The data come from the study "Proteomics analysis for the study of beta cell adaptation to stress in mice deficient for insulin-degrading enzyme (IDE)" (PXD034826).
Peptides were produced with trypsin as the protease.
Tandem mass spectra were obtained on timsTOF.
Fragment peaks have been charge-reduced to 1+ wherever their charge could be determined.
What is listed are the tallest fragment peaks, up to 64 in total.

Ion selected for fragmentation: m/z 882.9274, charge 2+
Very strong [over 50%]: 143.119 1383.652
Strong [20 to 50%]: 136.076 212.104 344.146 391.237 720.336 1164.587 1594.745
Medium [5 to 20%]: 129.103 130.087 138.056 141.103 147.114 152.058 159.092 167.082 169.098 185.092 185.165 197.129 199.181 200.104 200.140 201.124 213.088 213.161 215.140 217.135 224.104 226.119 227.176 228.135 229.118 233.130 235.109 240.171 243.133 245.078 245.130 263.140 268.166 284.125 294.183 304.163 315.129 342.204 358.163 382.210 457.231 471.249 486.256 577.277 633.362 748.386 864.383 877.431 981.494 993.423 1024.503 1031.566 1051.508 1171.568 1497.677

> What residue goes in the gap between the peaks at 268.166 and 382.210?
A residue mass of 114.043, that of asparagine (N), matches the observed gap of 114.044.

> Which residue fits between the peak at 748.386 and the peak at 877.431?
Spacing 129.045 -> glutamate (E), residue mass 129.043.

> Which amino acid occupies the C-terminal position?
Residue: lysine (K).

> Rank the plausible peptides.
- (+57.02)-IPNPDFFEDLEPFK, probability 90%

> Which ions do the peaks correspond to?
143.119 (a(1)); 1383.652 (y(11)); 391.237 (y(3)); 1594.745 (y(13)); 129.103 (y(1)-18); 147.114 (y(1)); 1171.568 (y(9)); 268.166 (b(2)); 358.163 (internal EDL); 877.431 (y(7)); 577.277 (y(9)-18^2); 1024.503 (y(8)); 130.087 (y(1)-17); 382.210 (b(3)); 633.362 (y(5)); 748.386 (y(6)); 1497.677 (y(12)); 240.171 (a(2)); 294.183 (y(2))

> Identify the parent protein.
Calnexin (Canx, P35564), residues 403 to 416.

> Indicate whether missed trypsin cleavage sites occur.
The peptide contains none.